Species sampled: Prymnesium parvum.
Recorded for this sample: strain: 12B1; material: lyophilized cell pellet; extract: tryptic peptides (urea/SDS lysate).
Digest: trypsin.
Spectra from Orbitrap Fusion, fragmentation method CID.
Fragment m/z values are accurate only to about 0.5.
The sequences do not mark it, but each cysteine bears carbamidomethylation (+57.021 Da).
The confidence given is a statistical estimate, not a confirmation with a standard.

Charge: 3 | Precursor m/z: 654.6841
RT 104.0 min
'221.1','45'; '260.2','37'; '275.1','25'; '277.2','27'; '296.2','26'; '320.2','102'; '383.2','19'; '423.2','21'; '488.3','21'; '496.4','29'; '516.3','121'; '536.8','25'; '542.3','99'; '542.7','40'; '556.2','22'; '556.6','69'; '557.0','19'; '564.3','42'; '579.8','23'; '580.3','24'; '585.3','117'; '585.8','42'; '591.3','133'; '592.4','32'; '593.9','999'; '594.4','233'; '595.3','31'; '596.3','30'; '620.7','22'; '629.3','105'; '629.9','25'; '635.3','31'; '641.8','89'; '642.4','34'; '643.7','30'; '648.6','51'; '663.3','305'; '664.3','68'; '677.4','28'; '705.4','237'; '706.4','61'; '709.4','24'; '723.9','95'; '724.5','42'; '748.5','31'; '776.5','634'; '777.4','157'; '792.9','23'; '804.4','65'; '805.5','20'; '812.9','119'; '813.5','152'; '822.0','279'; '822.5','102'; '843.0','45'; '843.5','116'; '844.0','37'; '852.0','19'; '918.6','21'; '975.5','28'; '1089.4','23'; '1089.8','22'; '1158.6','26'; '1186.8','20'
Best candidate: YGVPVFLPNGNVNPAYLK
Conf.: confident
Modified residues: none
Chemical formula: C94H140N22O24
Calculated monoisotopic mass: 1961.0411 Da
Precursor mass error: -5.4 ppm
Matched intensity: 69%
Cleavages seen: 12 of 17
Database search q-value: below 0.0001
Protein match: Uncharacterized protein (AB1Y20_022173, A0AB34JIK0)
Protein's organism: Prymnesium parvum
Neutral mass: 1961.030 Da
Order taken from the database: Y1-G2, P4-V5, P8-N9, P14-A15, L17-K18
Peak annotations: y11^2 at 593.9 | b7 at 776.5 | b6 at 663.3 | y15^2 at 822.0 | y6 at 705.4 | b7 13C at 777.4 | y5 at 591.3 | b5 at 516.3 | y11-NH3^2 or y11-H2O^2 at 585.3 | b12^2 at 629.3 | b3 at 320.2 | y13^2 at 723.9 | y12-NH3^2 or y12-H2O^2 at 641.8 | b6 13C at 664.3 | y7 at 804.4 | y6 13C at 706.4 | b2 at 221.1 | y2 at 260.2 | y5 13C at 592.4 | y9 at 975.5 | b13-H2O^2 at 677.4 | b11 at 1158.6 | y5^2 at 296.2 | b11^2 at 579.8 | y3 at 423.2 | y8 at 918.6 | y7 13C at 805.5 | y11 at 1186.8